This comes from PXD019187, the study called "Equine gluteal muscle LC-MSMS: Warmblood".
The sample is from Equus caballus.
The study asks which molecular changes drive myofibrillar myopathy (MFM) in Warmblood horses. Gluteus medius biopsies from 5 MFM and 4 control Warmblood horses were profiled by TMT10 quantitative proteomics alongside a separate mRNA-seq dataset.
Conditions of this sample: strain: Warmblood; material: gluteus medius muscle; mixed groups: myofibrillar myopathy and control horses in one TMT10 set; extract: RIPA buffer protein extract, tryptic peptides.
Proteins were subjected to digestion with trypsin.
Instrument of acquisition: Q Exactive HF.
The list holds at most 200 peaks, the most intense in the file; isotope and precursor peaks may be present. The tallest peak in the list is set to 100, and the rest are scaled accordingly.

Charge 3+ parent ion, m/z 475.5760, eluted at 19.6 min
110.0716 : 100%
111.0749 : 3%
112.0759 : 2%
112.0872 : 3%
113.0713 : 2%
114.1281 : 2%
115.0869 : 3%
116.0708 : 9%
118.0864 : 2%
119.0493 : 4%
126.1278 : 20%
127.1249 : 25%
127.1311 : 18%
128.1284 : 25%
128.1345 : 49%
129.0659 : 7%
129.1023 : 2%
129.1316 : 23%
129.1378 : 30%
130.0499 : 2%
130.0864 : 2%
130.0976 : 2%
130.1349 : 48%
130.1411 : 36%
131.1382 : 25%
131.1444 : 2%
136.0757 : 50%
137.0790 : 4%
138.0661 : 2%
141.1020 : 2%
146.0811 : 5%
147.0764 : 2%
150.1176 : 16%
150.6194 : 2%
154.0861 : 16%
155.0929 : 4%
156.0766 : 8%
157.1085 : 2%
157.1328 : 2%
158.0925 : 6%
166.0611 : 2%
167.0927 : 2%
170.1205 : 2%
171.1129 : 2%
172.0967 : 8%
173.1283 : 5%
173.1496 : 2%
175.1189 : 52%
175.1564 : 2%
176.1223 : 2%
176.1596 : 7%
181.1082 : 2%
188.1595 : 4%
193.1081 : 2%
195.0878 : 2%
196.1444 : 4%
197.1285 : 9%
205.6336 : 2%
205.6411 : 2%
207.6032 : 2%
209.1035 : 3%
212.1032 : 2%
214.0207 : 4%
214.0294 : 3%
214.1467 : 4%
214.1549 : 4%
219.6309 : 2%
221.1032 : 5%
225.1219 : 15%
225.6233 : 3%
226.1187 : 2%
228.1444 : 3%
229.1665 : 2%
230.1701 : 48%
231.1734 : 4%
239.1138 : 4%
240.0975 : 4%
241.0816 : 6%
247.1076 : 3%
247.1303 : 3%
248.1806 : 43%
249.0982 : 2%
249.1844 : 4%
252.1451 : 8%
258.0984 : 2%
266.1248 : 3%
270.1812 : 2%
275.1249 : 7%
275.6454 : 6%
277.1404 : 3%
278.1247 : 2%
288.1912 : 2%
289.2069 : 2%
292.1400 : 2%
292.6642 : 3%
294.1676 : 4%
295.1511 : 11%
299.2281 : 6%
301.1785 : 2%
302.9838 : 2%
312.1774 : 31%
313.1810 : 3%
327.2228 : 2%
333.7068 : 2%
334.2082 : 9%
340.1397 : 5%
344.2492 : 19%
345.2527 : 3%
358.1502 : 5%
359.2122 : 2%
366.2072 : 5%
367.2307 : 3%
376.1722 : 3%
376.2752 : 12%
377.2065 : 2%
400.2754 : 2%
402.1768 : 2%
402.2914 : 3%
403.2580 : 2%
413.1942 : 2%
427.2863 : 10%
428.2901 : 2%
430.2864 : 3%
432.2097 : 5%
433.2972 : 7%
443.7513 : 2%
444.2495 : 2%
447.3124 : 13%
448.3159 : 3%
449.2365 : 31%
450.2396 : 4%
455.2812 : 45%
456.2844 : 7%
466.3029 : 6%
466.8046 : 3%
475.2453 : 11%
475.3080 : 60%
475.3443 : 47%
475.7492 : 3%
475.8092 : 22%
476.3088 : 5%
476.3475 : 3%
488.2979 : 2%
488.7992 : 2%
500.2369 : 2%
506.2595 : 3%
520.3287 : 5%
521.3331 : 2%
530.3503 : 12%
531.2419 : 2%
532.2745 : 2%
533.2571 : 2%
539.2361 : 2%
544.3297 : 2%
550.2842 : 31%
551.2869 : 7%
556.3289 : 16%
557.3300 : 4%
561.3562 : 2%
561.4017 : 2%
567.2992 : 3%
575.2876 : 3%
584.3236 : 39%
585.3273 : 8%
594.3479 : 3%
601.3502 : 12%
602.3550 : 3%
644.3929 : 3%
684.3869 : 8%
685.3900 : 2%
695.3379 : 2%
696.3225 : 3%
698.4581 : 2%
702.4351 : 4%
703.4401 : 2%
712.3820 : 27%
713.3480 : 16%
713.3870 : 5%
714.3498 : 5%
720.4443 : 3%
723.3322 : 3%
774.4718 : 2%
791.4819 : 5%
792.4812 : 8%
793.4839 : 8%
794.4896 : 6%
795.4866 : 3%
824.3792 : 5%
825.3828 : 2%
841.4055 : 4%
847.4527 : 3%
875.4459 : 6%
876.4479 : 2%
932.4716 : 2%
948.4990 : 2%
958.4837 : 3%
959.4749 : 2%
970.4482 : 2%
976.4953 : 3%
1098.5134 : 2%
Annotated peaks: 175.12 (y1 +R), 312.18 (y2 +H), 449.24 (y3 +H), 225.12 (y3^2), 550.28 (y4 +T), 275.65 (y4^2), 713.35 (y5 +Y), 841.41 (y6 +Q), 970.45 (y7 +E), 1098.51 (y8 +Q), 327.22 (b1 +(+229.16)-P), 455.28 (b2 +Q), 584.32 (b3 +E), 712.38 (b4 +Q), 875.45 (b5 +Y), 976.50 (b6 +T), 157.11 (y1-H2O), 158.09 (y1-NH3), 294.17 (y2-H2O), 295.15 (y2-NH3), 432.21 (y3-NH3), 532.27 (y4-H2O), 533.26 (y4-NH3), 695.34 (y5-H2O), 696.32 (y5-NH3), 824.38 (y6-NH3), 567.30 (b3-NH3), 958.48 (b6-H2O), 959.47 (b6-NH3), 299.23 (a1), 427.29 (a2), 556.33 (a3), 684.39 (a4), 847.45 (a5), 948.50 (a6), 221.10 (int. TH-H2O), 239.11 (int. TH), 247.13 (int. HH-CO), 275.12 (int. HH), 376.17 (int. THH), 402.18 (int. YTH), 539.24 (int. YTHH), 110.07 (immonium H), 112.09 (immonium R-NH3), 136.08 (immonium Y), 230.17 (cleaved tag), 126.13 (reporter ion), 127.12 (reporter ion), 127.13 (reporter ion), 128.13 (reporter ion), 128.13 (reporter ion), 129.13 (reporter ion), 129.14 (reporter ion), 130.13 (reporter ion), 130.14 (reporter ion), 131.14 (reporter ion), 131.14 (reporter ion), 111.07 (immonium H+i), 137.08 (immonium Y+i), 176.12 (y1+i), 225.62 (y3^2+i), 231.17 (cleaved tag+i), 313.18 (y2+i), 428.29 (a2+i), 450.24 (y3+i), 456.28 (b2+i), 551.29 (y4+i), 557.33 (a3+i), 585.33 (b3+i), 685.39 (a4+i), 713.39 (b4+i), 714.35 (y5+i), 825.38 (y6-NH3+i), 876.45 (b5+i)
Match: (+229.16)-PQEQYTHHR (prob. 0.99)
Monoisotopic mass: 1423.7160 Da | Error: -6.9 ppm | Backbone bonds with an ion: 8 of 8 | Neutral mass: 1423.706 Da | Order taken from the database: none